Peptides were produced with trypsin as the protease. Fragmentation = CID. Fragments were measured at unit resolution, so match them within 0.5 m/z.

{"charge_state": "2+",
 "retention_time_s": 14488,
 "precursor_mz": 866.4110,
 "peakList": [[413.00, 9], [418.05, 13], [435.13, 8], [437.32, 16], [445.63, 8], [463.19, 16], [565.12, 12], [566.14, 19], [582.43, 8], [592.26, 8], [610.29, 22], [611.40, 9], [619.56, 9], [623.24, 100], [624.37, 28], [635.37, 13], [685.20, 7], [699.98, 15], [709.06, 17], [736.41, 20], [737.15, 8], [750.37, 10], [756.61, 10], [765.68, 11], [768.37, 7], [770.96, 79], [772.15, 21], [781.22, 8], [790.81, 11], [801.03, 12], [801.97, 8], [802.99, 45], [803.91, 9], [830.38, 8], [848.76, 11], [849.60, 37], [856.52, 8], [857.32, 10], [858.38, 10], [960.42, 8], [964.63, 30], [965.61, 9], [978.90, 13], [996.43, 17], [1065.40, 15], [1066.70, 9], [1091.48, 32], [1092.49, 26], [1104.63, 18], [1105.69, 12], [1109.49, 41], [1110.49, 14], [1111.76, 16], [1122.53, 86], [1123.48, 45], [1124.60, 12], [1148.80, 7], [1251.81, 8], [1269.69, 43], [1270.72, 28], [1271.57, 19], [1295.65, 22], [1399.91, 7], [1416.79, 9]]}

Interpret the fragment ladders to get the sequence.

Given a precursor m/z of 866.4110 and a charge of 2+, the neutral mass equals 1730.807 Da.

With water plus a proton (19.018) as the starting point, the y ladder from the C-terminus reads:
y(n) 437.32: +418.30 = an unread stretch
y(n) 566.14: +128.82 = E
y(n) 623.24: +57.10 = G
y(n) 736.41: +113.17 = L/I
y(n) 849.60: +113.19 = L/I
y(n) 964.63: +115.03 = D
y(n) 1065.40: +100.77 = T
y(n) 1122.53: +57.13 = G
y(n) 1269.69: +147.16 = F
y(n) 1416.79: +147.10 = F
Beyond the last y ion, up to the whole peptide (MH+): 315.02 = a gap consistent with E + W

Reading the b ions from the N-terminus, with a proton (1.007) as the start:
b(n) 463.19: +462.18 = an unread stretch
b(n) 610.29: +147.10 = F
b(n) 768.37: +158.08 = a gap consistent with A + S, or G + T
b(n) 996.43: +228.06 = a gap consistent with D + L/I, or E + V, or M + P, or N + N
b(n) 1109.49: +113.06 = L/I
b(n) 1295.65: +186.16 = a gap consistent with W, or A + D, or E + G, or S + V
The last b ion falls 418.15 short of MH+ minus water, which corresponds to an unread stretch

Combined: <gap 315.02>FFGTDLLGE<gap 418.30>. These steps give only the mass of each gap. Leu and Ile weigh the same, so both are written L.

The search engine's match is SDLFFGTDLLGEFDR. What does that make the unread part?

315.02: SDL, 315.143 by calculation
418.30: FDR, 418.196 by calculation
Whole peptide: calculated 1730.815 Da, measured 1730.807.

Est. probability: 0.99
Fragment matches: a(4) (435.13) | y(3) (437.32) | b(4) (463.19) | y(4) (566.14) | b(5)-H2O (592.26) | b(5) (610.29) | b(5) 13C (611.40) | y(5) (623.24) | y(5) 13C (624.37) | y(11)^2 (635.37) | y(12)^2 (709.06) | y(6) (736.41) | b(7)-H2O (750.37) | y(13)^2 (765.68) | b(7) (768.37) | y(7) (849.60) | precursor-H2O^2 (857.32) | y(8) (964.63) | y(8) 13C (965.61) | b(9) (996.43) | y(9) (1065.40) | b(10)-H2O (1091.48) | b(10)-H2O 13C (1092.49) | b(10) (1109.49) | b(10) 13C (1110.49) | y(10) (1122.53) | y(10) 13C (1123.48) | y(11) (1269.69) | y(11) 13C (1270.72) | b(12) (1295.65) | y(12) (1416.79)